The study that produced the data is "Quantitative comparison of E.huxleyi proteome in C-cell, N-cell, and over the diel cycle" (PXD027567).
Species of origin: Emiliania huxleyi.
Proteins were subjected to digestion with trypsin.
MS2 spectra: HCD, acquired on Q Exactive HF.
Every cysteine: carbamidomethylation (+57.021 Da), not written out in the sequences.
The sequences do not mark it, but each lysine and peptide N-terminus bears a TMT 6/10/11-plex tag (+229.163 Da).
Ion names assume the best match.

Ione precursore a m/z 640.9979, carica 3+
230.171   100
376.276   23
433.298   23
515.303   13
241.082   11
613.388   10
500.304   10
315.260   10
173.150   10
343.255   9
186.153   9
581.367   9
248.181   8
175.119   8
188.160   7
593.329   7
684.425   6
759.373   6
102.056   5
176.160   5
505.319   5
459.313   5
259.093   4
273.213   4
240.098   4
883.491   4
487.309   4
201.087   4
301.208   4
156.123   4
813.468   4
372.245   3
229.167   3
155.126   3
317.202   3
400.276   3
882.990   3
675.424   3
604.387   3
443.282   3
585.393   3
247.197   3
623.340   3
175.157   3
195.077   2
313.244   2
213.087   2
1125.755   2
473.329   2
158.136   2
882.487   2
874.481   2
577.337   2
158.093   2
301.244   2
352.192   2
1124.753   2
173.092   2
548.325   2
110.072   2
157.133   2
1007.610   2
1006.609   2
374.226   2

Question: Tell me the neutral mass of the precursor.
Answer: 1919.972 Da, which is the difference m/z − 1.00728 multiplied by 3.

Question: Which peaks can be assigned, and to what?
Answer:
  376.28 y1 +K
  433.30 y2 +G
  593.33 y3 +C
  301.21 b1 +A
  372.25 b2 +A
  443.28 b3 +A
  500.30 b4 +G
  613.39 b5 +L
  684.43 b6 +A
  813.47 b7 +E
  273.21 a1
  585.39 a5
  102.06 immonium E
  230.17 whole tag

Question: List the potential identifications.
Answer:
1. AAAGLAEEEEQCGK: 99%
Looks chimeric with: IGDEDKEAVEK [z=3] - b2 400.28, y2 505.32, b3 515.30, y3 604.39, y4 675.42, b5 759.37